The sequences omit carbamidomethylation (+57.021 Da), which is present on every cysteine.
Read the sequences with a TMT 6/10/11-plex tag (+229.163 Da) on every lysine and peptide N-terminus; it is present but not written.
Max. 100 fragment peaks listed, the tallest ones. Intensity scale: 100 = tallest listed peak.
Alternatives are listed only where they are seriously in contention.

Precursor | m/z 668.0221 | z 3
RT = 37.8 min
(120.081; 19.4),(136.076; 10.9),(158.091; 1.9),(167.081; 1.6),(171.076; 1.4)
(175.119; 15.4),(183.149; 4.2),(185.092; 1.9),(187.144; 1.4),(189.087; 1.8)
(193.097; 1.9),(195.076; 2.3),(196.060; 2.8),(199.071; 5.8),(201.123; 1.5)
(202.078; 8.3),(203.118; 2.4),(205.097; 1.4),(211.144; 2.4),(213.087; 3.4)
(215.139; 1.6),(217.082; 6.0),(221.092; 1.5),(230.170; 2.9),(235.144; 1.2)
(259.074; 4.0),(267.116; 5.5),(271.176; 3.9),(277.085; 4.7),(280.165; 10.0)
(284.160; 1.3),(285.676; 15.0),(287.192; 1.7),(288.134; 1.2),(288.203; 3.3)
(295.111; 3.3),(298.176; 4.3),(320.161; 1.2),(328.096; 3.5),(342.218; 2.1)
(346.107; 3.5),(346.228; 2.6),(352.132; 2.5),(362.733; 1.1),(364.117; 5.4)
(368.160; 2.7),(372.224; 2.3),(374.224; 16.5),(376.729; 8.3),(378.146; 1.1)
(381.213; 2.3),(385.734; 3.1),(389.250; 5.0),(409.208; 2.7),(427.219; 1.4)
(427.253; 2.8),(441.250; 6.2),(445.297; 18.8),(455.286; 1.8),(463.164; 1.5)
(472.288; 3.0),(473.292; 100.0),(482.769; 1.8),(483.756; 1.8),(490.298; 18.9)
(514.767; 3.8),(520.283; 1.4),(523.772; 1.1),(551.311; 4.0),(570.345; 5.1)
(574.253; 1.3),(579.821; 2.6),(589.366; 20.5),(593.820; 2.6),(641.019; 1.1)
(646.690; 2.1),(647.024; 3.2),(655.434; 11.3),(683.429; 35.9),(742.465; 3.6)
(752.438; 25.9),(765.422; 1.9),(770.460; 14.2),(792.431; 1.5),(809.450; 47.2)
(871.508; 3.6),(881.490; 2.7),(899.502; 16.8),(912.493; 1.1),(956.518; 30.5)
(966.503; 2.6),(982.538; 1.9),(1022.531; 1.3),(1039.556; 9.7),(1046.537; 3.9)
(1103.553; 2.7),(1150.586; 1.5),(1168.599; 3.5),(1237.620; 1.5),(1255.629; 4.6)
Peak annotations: 175.119 is y_1, 288.203 is y_2, 389.250 is y_3, 490.298 is y_4, 589.366 is y_5, 809.450 is y_7, 956.518 is y_8, 1103.553 is y_9, 287.192 is b_1, 374.224 is b_2, 473.292 is b_3, 570.345 is b_4, 683.429 is b_5, 770.460 is b_6, 899.502 is b_7, 1046.537 is b_8, 158.091 is y_1-NH3, 271.176 is y_2-NH3, 372.224 is y_3-NH3, 472.288 is y_4-H2O, 792.431 is y_7-NH3, 1039.556 is y_9-CH4SO, 1168.599 is y_10-CH4SO, 1255.629 is y_11-CH4SO, 455.286 is b_3-H2O, 881.490 is b_7-H2O, 982.538 is b_8-CH4SO, 346.228 is a_2, 445.297 is a_3, 655.434 is a_5, 742.465 is a_6, 871.508 is a_7, 646.690 is precursor-CH4SO³⁺, 183.149 is int PL-CO, 187.144 is int TL-CO, 189.087 is int SE-CO, 193.097 is int GY-CO, 199.071 is int SE-H2O, 201.123 is int LS, 205.097 is int FG, 211.144 is int PL, 215.139 is int TL, 217.082 is int SE, 221.092 is int GY, 259.074 is int EM(ox)-H2O, 267.116 is int M(ox)F-CO, 277.085 is int EM(ox), 280.165 is int PLS-H2O, 284.160 is int SVP, 295.111 is int M(ox)F, 298.176 is int PLS, 320.161 is int GYV, 346.107 is int SEM(ox)-H2O, 352.132 is int M(ox)FG, 364.117 is int SEM(ox), 368.160 is int FGY, 427.219 is int PLSE, 574.253 is int PLSEM(ox), 120.081 is imm F, 136.076 is imm Y, 230.170 is intact tag, 647.024 is precursor-CH4SO³⁺ isotope
Rank 1: GSVPLSEM(ox)FGYVTTLR [99%]
Modifications: oxidation on M8
Monoisotopic mass: 2001.0444 Da
Share of listed intensity explained: 80%
Bonds covered: 14 of 15
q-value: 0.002
Observed mass: 2001.044 Da

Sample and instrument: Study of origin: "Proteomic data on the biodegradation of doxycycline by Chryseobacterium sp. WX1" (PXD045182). Organism of origin: Chryseobacterium sp. P567. Recorded for this sample: strain: WX1; material: cells; time: 24 h; medium: doxycycline degradation medium. Digestion: trypsin. Instrument: Orbitrap Exploris 480; fragmentation: HCD.